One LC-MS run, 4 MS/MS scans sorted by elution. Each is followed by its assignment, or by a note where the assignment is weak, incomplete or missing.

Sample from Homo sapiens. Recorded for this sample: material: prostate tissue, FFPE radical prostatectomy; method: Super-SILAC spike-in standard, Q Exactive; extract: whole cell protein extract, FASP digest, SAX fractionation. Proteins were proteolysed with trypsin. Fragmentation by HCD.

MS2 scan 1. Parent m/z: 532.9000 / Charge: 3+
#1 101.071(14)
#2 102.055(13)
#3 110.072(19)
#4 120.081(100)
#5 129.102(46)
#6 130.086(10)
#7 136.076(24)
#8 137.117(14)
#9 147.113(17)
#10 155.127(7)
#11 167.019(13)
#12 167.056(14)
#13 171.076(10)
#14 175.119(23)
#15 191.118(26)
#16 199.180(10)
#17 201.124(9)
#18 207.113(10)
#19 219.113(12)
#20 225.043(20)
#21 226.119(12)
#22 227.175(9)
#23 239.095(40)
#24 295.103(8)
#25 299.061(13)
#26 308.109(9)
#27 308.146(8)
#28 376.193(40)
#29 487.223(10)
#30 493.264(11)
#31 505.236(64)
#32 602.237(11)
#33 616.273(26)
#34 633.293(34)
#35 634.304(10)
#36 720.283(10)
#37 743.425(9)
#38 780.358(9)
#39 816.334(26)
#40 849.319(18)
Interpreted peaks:
175.119  y1+
376.193  y3+
505.236  y4+
633.293  y5+
780.358  y6+
816.334  b7+
487.223  y4-H2O+
616.273  y5-NH3+
308.146  y5-H2O++
602.237  b10-NH3++
101.071  Q immonium
102.055  E immonium
120.081  F immonium
Peptide: VDKDNEDFQESNR at M+1
Confidence: 0.85
Also possible: another sequence or form (prob. 0.15)

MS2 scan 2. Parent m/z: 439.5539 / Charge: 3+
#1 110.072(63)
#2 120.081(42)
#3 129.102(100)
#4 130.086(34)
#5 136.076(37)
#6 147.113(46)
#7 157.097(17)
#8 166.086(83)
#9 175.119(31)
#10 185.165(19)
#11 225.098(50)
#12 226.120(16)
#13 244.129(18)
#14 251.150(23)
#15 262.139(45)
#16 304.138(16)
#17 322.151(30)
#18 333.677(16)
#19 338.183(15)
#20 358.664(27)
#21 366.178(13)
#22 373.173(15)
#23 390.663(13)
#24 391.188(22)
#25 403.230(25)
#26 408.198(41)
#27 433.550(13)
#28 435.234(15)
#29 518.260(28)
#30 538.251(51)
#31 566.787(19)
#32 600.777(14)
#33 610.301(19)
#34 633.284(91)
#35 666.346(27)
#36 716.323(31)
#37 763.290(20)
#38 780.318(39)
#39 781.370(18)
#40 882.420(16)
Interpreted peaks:
147.113  y1+
262.139  y2+
391.188  y3+
538.251  y4+
666.346  y5+
333.677  y5++
781.370  y6+
882.420  y7+
566.787  y9++
610.301  y10++
322.151  b3+
435.234  b4+
129.102  y1-H2O+
130.086  y1-NH3+
244.129  y2-H2O+
373.173  y3-H2O+
304.138  b3-H2O+
157.097  a2+
433.550  precursor-H2O+++
225.098  internal-SH
251.150  internal-HL
338.183  internal-SHL
110.072  H immonium
120.081  F immonium
Peptide: PSHLTN(deam)KFEDK
Confidence: 0.99

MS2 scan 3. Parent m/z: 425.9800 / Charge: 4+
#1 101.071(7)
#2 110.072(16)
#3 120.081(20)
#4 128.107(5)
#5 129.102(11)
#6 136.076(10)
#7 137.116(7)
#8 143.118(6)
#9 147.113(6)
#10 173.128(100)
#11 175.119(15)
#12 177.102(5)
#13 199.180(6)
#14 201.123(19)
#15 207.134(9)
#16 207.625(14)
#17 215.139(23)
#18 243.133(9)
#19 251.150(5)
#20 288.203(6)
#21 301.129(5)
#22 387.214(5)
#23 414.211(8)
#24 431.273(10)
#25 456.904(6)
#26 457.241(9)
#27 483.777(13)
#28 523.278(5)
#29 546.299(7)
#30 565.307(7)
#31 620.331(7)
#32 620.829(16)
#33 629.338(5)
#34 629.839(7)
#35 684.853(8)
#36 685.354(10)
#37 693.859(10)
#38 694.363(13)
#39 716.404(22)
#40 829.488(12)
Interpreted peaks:
175.119  y1+
431.273  y3+
546.299  y4+
716.404  y6+
829.488  y7+
483.777  y8++
565.307  y9++
201.123  b2+
207.625  y3-NH3++
620.829  y10-H2O++
173.128  a2+
215.139  internal-LE-CO
243.133  internal-LE
251.150  internal-HL
301.129  internal-YH
414.211  internal-YHL
101.071  Q immonium
110.072  H immonium
136.076  Y immonium
Peptide: SLLEQ(deam)YHLGLDQKR
Confidence: 0.55
Also possible: SLLEQYHLGLDQKR at M+1 (prob. 0.45)
Deamidation and a 13C precursor both add about 1 Da.

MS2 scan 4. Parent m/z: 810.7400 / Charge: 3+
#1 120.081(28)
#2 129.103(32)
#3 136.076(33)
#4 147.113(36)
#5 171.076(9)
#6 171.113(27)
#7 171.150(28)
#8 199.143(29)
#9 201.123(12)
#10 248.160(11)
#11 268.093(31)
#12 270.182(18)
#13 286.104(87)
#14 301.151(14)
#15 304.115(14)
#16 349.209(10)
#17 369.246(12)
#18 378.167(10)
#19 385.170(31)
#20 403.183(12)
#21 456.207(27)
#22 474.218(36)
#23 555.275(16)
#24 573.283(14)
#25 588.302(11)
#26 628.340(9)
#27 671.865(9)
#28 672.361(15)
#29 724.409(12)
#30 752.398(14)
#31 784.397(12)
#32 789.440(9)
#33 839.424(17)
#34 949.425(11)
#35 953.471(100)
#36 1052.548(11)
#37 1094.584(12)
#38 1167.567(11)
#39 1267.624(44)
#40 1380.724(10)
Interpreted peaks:
147.113  y1+
248.160  y2+
349.209  y3+
752.398  y6+
839.424  y7+
953.471  y8+
1052.548  y9+
1167.567  y10+
304.115  b3+
403.183  b4+
474.218  b5+
573.283  b6+
672.361  b7+
129.103  y1-H2O+
588.302  y5-NH3+
286.104  b3-H2O+
385.170  b4-H2O+
456.207  b5-H2O+
555.275  b6-H2O+
171.113  internal-VA
171.150  internal-VV-CO
199.143  internal-VV
201.123  internal-TV
270.182  internal-VAV
301.151  internal-VNS
378.167  internal-VYD
120.081  F immonium
136.076  Y immonium
Peptide: DSTVAVVVYDITN(deam)VNSFQQTTK
Confidence: 0.90
Also possible: DSTVAVVVYDITNVNSFQQTTK at M+1 (prob. 0.10)
Deamidation and a 13C precursor both add about 1 Da.